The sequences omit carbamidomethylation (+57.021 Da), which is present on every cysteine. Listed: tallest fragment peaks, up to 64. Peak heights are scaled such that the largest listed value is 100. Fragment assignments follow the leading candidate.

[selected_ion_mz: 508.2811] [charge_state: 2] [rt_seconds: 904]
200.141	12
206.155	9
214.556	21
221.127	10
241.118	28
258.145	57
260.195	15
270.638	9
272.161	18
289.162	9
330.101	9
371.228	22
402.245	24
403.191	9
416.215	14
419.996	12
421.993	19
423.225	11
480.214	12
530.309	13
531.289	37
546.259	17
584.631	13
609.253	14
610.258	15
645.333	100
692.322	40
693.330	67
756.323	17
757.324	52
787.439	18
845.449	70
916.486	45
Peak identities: y2 +NR = 289.162; y3 +L = 402.245; y4 +E = 531.289; y5 +N = 645.333; y6 +K[Lactyl] = 845.449; y6^2 = 423.225; y7 +A = 916.486; b3 +VAK[Lactyl] = 371.228
Assignment: VAK[Lactyl]NELNR
Conf.: 0.75
Next best: another sequence or form (0.25)

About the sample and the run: Organism of origin: Homo sapiens. Sample conditions: strain: HepG2; material: cells; health: hepatoblastoma; genotype: wild type; extract: lysine lactylation peptide enrichment (pan anti-Kla). Protein cleavage by trypsin. MS/MS on Q Exactive HF, fragmentation by HCD.